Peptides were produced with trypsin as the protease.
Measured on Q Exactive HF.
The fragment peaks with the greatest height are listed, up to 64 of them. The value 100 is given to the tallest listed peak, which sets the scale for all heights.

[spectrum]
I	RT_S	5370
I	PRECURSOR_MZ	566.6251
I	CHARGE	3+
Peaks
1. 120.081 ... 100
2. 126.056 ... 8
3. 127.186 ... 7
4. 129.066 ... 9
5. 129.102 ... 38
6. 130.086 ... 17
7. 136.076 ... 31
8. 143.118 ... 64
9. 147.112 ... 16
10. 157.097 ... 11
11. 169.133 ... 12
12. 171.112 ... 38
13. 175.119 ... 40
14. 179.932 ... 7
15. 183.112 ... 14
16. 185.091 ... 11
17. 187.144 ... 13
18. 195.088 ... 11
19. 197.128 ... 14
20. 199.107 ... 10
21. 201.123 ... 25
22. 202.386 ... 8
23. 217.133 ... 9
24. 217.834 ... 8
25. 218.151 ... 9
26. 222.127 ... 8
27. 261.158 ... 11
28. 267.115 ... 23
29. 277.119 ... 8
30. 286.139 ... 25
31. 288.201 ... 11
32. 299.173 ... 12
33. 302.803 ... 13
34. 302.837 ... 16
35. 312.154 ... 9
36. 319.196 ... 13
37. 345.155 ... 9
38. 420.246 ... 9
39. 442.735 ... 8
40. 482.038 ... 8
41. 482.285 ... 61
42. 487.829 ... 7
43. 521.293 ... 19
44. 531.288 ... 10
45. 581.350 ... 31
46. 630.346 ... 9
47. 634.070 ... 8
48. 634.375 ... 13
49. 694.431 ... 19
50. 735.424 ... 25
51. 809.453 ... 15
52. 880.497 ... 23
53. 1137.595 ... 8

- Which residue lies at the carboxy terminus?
  R (arginine).

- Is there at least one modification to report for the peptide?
  No.

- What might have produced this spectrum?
  QSFPTGAEADLVGHLR 99%

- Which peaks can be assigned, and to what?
  immonium F at 120.081, y4 at 482.285, y1 at 175.119, y5 at 581.350, y8 at 880.497, y6 at 694.431, y7 at 809.453, y2 at 288.201, b3-H2O at 345.155, y11 at 1137.595
Likely also present: GLDITITTTAK (2+), giving y1 at 147.112, b2 at 171.112, b3 at 286.139, y3 at 319.196, y4 at 420.246, y5 at 521.293, y6 at 634.375, y7 at 735.424